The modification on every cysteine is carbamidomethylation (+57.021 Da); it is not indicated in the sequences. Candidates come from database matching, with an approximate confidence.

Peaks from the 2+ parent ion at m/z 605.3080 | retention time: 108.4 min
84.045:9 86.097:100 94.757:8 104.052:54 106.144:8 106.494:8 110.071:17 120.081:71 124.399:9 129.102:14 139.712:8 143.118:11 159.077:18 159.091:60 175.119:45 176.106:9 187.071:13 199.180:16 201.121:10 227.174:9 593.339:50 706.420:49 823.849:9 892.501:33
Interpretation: DAMWIGFITR
Posterior probability: 0.99
Formula: C56H84N14O14S | Precursor mass error: +0.2 ppm | Bonds covered: 5 of 9 | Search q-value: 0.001 | Protein match: Acid ceramidase (ASAH1, A0ABI7WUS1) | Position in protein: 279-288 | Observed mass: 1208.601 Da
Annotation: 86.097 (imm L/I), 104.052 (imm M), 120.081 (imm F), 159.077 (a2), 159.091 (imm W), 175.119 (y1), 187.071 (b2), 593.339 (y5), 706.420 (y6), 892.501 (y7)

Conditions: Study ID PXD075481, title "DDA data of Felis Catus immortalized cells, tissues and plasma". Species: Felis catus. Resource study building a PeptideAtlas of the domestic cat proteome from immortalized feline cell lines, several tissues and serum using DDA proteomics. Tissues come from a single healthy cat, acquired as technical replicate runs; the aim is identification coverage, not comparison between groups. Recorded for this sample: material: brain tissue; health: healthy. Proteolysis: trypsin. Tandem mass spectra were obtained on Q Exactive HF by means of HCD fragmentation.